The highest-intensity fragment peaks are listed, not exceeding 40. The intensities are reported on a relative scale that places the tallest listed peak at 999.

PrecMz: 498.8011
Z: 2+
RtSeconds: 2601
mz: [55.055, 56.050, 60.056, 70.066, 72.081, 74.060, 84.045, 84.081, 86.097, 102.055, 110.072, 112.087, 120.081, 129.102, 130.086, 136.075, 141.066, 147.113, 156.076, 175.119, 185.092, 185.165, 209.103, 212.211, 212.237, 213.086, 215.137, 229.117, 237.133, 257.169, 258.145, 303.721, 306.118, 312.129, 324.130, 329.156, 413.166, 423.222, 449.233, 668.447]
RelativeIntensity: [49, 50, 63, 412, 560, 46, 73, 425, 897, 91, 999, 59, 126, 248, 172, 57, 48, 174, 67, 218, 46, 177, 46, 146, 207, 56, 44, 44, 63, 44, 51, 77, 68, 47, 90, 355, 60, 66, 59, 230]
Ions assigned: y1 at 175.12; y6 at 668.45; b3 at 329.16; b3-NH3 at 312.13; imm. P at 70.07; imm. V at 72.08; imm. L/I at 86.10; imm. R-NH3 at 112.09
ID: RGDPILAVR 90%
Chemical formula: C43H77N15O12
Calculated monoisotopic mass: 995.5876 Da
Matched intensity: 41%
Backbone bonds with an ion: 2 of 8
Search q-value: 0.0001
Protein: GntR family (MngR) (FTRO_0060680, A0A3F3H4G2)
Organism: Fructobacillus tropaeoli
Order taken from the database: R1-D3, P4-V8

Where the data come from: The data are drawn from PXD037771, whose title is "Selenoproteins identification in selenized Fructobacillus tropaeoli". The material is from Fructobacillus tropaeoli. The sample: strain: CRL 2034; material: cell-free extract; medium: MRSf; time: 24 h growth; extract: size-exclusion chromatography selenium peak fraction, trypsin digest. The proteins were cleaved with trypsin. Mass spectrometer Q Exactive HF, fragmentation HCD.